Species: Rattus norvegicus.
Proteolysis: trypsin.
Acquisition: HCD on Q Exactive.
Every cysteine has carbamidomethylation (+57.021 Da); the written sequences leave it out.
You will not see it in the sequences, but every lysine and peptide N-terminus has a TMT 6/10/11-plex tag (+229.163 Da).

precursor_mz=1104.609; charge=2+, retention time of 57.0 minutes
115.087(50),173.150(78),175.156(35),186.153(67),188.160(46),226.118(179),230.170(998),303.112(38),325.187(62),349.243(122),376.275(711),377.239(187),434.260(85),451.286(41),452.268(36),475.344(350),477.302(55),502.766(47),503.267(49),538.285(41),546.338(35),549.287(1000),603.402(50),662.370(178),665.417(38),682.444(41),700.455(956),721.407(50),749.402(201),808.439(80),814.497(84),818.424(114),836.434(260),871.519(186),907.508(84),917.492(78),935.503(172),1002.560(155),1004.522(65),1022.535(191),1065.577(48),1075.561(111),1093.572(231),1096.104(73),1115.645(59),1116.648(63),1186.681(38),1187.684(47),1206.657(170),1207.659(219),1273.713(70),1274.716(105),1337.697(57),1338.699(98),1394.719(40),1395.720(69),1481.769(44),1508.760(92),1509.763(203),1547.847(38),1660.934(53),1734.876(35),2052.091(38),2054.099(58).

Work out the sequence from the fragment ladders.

The precursor at m/z 1104.609 with charge 2+ has a neutral mass of 2207.203 Da.

We read the y series from the C-terminus, starting from water plus a proton (19.018):
y1 376.275: +357.257 = K(+229.16)
y2 475.344: +99.069 = V
y3 603.402: +128.058 = Q
y4 700.455: +97.053 = P
y5 814.497: +114.042 = N
y6 871.519: +57.022 = G
y7 1002.560: +131.041 = M
y8 1115.645: +113.085 = L/I
y9 1186.681: +71.036 = A
y10 1273.713: +87.032 = S
What remains between the final y ion and the whole peptide (MH+)? 934.50 = an unassigned stretch

Reading from the N-terminal end, the b series starts at a proton (1.007):
b1 377.239: +376.232 = F with the terminal +229.16
b2 434.260: +57.021 = G
b3 549.287: +115.027 = D
b4 662.370: +113.083 = L/I
b5 749.402: +87.032 = S
b6 836.434: +87.032 = S
b7 935.503: +99.069 = V
b8 1022.535: +87.032 = S
b9 1093.572: +71.037 = A
b10 1206.657: +113.085 = L/I
b11 1337.697: +131.040 = M
b12 1394.719: +57.022 = G
b13 1508.760: +114.041 = N

Matched to FGDLSSVSAIMGNPQVK, 2207.203 Da calc. Telling L from I takes more than these masses.

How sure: 0.99
Annotation: 226.118 (int. PQ), 230.170 (cleaved tag), 303.112 (int. MGN), 325.187 (int. PQV), 349.243 (a1), 376.275 (y1), 377.239 (b1), 434.260 (b2), 475.344 (y2), 549.287 (b3), 603.402 (y3), 662.370 (b4), 682.444 (y4-H2O), 700.455 (y4), 721.407 (y12-H2O²⁺), 749.402 (b5), 808.439 (a6), 814.497 (y5), 818.424 (b6-H2O), 836.434 (b6), 871.519 (y6), 907.508 (a7), 917.492 (b7-H2O), 935.503 (b7), 1002.560 (y7), 1004.522 (b8-H2O), 1022.535 (b8), 1065.577 (a9), 1075.561 (b9-H2O), 1093.572 (b9), 1096.104 (precursor-NH3²⁺), 1115.645 (y8), 1116.648 (y8 iso1), 1186.681 (y9), 1187.684 (y9 iso1), 1206.657 (b10), 1207.659 (b10 iso1), 1273.713 (y10), 1274.716 (y10 iso1), 1337.697 (b11), 1394.719 (b12), 1508.760 (b13)